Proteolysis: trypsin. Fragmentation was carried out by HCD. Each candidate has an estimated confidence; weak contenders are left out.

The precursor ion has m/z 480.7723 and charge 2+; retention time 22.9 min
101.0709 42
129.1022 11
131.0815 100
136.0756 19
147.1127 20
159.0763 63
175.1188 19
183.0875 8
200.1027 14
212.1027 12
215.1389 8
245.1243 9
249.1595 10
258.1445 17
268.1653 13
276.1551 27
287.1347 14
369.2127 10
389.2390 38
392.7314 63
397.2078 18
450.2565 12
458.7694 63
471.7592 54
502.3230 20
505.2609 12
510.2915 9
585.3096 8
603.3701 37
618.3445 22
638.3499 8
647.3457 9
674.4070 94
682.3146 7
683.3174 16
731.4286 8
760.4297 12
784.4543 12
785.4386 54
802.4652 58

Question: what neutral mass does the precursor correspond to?
959.530 Da, calculated as (m/z − 1.00728) × 2.

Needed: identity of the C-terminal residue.
Lysine, K.

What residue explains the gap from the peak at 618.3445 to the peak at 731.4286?
The peaks are 113.0841 apart, matching leucine or isoleucine (L/I) with residue mass 113.0841.

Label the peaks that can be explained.
ion	m/z
y1	147.1127
y5	505.2609
y6	618.3445
y7	731.4286
y8	802.4652
b2	159.0763
y1-18	129.1022
y8-18	784.4543
y8-17	785.4386
y8-18(2+)	392.7314
b3-18	212.1027
a2	131.0815
int. LT	215.1389

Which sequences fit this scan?
  ASAILTAEGK (0.90)
Likely co-fragmented peptide: SAQATLLEK, 2+, precursor 480.77. Ions: y2 276.1551, b3 287.1347, y3 389.2390, y4 502.3230, y5 603.3701, y6 674.4070